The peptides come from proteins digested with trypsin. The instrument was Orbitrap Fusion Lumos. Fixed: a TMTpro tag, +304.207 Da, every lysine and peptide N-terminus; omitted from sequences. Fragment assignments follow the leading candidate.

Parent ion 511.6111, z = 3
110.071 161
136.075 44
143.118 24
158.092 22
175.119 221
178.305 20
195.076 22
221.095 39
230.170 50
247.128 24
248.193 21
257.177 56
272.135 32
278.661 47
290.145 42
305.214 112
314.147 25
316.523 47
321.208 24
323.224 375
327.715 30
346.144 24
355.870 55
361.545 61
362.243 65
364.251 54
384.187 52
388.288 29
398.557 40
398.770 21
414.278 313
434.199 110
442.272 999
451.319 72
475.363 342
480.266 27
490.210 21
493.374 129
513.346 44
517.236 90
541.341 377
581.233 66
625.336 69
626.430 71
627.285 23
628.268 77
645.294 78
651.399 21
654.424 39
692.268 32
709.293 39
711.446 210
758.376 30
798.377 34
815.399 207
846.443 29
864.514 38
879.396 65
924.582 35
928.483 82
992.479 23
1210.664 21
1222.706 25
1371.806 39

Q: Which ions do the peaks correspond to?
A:
- y1, 175.12
- y2, 290.15
- y4, 434.20
- y5, 581.23
- y6, 709.29
- y8, 879.40
- y9, 992.48
- b1, 442.27
- b2, 541.34
- b3, 654.42
- b3++, 327.72
- b4, 711.45
- y1-NH3, 158.09
- y2-H2O, 272.14
- y5-CH4SO, 517.24
- y6-CH4SO, 645.29
- y6-NH3, 692.27
- y6-H2O++, 346.14
- y7-CH4SO, 758.38
- y8-CH4SO, 815.40
- y9-CH4SO, 928.48
- a1, 414.28
- a2, 513.35
- a3, 626.43
- imm. H, 110.07
- tag ion, 305.21

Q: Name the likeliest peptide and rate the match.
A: HVIGLQM[+15.9949]GSN[+0.9840]R
How sure: near certain